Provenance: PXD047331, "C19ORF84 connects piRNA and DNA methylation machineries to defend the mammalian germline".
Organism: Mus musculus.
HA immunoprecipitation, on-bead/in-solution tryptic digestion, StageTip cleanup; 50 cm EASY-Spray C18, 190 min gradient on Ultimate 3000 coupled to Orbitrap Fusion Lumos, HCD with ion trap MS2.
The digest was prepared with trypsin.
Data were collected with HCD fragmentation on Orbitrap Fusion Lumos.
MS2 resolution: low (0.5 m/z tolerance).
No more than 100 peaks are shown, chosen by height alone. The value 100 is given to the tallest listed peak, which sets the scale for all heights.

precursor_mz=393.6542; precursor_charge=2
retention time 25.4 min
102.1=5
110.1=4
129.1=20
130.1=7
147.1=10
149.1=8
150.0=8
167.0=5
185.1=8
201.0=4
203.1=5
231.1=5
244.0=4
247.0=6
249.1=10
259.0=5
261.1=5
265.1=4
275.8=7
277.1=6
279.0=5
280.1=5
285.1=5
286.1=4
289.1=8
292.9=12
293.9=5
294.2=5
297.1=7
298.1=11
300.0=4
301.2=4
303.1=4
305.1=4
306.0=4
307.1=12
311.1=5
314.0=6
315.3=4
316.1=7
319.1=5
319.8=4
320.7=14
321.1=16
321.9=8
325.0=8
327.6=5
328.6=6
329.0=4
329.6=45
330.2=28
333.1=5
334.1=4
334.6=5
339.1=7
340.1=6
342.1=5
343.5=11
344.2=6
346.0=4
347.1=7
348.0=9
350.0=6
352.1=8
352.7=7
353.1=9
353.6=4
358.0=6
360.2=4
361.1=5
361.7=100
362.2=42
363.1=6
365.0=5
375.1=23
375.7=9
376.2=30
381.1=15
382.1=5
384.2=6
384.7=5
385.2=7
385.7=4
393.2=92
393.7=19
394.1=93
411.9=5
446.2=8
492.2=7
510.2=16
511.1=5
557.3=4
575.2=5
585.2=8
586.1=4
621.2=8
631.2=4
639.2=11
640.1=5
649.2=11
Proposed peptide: M[+15.9949]ESM[+15.9949]VSA
Confidence in the match: fairly high, 85%
PTMs: oxidation on M1 and oxidation on M4
Theoretical neutral mass: 785.2935 Da
Cleavages seen: 2 of 6
Source protein: Isoform 3 of Alpha-ketoglutarate-dependent dioxygenase FTO (Fto, Q8BGW1-3)
Precursor neutral mass: 785.294 Da
Order not shown by the fragments: S3-A7
Peak annotations:
* 510.2 = y5
* 639.2 = y6
* 277.1 = b2
* 249.1 = a2
* 640.1 = y6 13C